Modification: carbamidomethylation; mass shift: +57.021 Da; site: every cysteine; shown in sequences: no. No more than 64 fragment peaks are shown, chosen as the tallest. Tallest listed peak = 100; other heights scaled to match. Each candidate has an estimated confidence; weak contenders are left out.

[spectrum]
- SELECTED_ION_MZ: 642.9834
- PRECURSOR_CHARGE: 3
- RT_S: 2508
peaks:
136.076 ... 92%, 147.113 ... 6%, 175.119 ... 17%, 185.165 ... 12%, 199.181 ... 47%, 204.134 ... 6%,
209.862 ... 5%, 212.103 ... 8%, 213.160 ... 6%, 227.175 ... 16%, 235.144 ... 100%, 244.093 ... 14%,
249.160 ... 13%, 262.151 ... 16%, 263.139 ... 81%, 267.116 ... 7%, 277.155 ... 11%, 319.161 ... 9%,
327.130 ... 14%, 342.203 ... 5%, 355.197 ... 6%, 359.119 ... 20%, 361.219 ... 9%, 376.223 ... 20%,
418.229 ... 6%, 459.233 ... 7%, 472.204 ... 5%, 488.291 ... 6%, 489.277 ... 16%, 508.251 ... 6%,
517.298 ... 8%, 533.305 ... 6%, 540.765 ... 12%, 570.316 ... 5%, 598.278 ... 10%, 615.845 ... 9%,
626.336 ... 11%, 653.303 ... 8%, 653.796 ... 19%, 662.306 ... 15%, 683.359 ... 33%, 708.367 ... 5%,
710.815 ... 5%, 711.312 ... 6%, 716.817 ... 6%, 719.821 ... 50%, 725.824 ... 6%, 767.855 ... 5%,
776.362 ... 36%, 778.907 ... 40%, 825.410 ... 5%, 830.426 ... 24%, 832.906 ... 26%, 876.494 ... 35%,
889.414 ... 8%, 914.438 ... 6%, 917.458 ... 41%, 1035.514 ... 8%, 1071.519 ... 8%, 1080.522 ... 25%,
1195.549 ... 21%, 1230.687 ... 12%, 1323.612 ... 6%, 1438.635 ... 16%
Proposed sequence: VYLIDQDYSFGHQVSR
Est. probability: 99%
Modifications: none | Monoisotopic mass: 1925.9272 Da | Precursor mass error: +0.6 ppm | Share of listed intensity explained: 77% | Protein match: ABC-type transporter, periplasmic component: HAAT family (H16_A1043, Q0KCT6) | Taxon: Cupriavidus necator | Measured neutral mass: 1925.928 Da | Residues whose order the peaks leave open: none
Peak identities:
- y1, 175.119
- y2, 262.151
- y3, 361.219
- y4, 489.277
- y5, 626.336
- y6, 683.359
- y7, 830.426
- y8, 917.458
- y8²⁺, 459.233
- y9, 1080.522
- y9²⁺, 540.765
- y10, 1195.549
- y10²⁺, 598.278
- y11, 1323.612
- y11²⁺, 662.306
- y12, 1438.635
- y12²⁺, 719.821
- y13²⁺, 776.362
- y14²⁺, 832.906
- y15²⁺, 914.438
- b2, 263.139
- b3, 376.223
- y11-H2O²⁺, 653.303
- y11-NH3²⁺, 653.796
- y12-H2O²⁺, 710.815
- y13-NH3²⁺, 767.855
- a2, 235.144
- int LI-CO, 199.181
- int LI, 227.175
- int DQ, 244.093
- int YL-CO, 249.160
- int YL, 277.155
- int LID, 342.203
- int DQD, 359.119
- int IDQD, 472.204
- immonium Y, 136.076
- y12-H2O²⁺ M+1, 711.312

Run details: The sample derives from Cupriavidus necator H16. Conditions of this sample: strain: H16 (DSM 428); genome: GCA_000009285.2; material: whole cells; setting: chemostat steady state; medium: minimal medium, ammonium limitation (fructose carbon source); dilution rate: 0.20 per hour. enzyme=trypsin. The instrument was Q Exactive HF, and the fragmentation method was HCD.